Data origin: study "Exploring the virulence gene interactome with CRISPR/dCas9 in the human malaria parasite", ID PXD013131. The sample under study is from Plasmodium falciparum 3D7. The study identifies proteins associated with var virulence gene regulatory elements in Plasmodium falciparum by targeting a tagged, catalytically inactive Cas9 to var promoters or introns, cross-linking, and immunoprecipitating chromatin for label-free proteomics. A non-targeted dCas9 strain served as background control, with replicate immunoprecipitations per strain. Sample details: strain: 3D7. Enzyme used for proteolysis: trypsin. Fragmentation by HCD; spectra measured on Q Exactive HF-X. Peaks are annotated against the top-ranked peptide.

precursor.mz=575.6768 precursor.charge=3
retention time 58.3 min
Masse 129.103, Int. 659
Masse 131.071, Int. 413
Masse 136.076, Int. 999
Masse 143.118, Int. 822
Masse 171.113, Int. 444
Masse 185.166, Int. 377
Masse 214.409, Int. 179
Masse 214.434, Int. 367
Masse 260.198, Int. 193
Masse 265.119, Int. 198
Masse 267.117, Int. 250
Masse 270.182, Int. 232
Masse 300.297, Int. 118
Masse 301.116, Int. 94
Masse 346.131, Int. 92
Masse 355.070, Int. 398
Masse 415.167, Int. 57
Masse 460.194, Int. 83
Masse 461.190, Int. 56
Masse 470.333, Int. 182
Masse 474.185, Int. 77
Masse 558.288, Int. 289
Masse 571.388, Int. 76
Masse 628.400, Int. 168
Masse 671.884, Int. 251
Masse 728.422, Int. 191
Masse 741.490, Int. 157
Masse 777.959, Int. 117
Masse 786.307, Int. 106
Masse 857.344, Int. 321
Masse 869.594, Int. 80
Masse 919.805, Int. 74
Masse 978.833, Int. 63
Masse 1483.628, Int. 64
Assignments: 260.198 is y2; 470.333 is y4; 571.388 is y5; 628.400 is y6; 741.490 is y7; 869.594 is y8; 671.884 is y12^2; 728.422 is y13^2; 777.959 is y14^2; 171.113 is b2; 270.182 is b3; 129.103 is y1-H2O; 143.118 is a2; 474.185 is internal SEEQ
Assignment: GIVISEEQKLGTPLLK
Confidence: 99%
Modifications: none; Bond coverage: 9 of 15; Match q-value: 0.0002; Protein match: Elongation factor 2 (PF3D7_1451100, Q8IKW5); Location: 742-757; Precursor neutral mass: 1724.009 Da